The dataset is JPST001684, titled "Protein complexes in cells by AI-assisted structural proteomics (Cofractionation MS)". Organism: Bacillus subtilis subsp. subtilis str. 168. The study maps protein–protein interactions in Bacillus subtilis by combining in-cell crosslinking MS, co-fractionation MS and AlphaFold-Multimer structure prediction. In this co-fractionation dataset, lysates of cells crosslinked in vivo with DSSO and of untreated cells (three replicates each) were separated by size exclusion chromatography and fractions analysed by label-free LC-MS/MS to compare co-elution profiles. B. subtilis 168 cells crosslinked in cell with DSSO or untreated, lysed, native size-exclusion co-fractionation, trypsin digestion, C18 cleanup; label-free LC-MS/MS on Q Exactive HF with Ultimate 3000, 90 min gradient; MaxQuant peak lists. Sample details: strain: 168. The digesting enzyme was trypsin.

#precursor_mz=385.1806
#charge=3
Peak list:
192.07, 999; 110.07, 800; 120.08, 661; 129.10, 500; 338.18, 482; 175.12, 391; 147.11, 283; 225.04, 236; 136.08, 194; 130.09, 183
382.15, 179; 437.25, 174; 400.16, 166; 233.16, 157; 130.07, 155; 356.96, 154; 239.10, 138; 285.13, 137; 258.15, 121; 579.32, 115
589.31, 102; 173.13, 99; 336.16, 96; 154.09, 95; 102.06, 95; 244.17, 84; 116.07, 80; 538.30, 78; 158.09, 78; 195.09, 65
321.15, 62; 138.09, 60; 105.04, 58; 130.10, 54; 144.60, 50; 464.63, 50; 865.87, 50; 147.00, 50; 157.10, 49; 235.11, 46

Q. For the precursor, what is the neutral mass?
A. It is 1152.520 Da, since (m/z − 1.00728) × 3 gives that value.

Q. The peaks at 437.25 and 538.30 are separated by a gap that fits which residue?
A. The spacing of 101.05 matches threonine (T), whose residue mass is 101.05.

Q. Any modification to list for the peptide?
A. No reportable modification.

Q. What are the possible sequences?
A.
1. HFDESTVYR (prob. 0.99)

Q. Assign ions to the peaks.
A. 102.06 (Imm-E), 110.07 (Imm-H), 120.08 (Imm-F), 136.08 (Imm-Y), 158.09 (y1-NH3+), 175.12 (y1+), 285.13 (b2+), 321.15 (y2-NH3+), 338.18 (y2+), 382.15 (b3-H2O+), 400.16 (b3+), 437.25 (y3+), 538.30 (y4+)

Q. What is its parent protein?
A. Glutamyl-tRNA(Gln) amidotransferase subunit A (gatA, O06491), residues 459 to 467.

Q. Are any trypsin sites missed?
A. No, none.

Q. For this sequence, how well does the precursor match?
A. By calculation the m/z is 385.1806, which means an error of 0.0 ppm.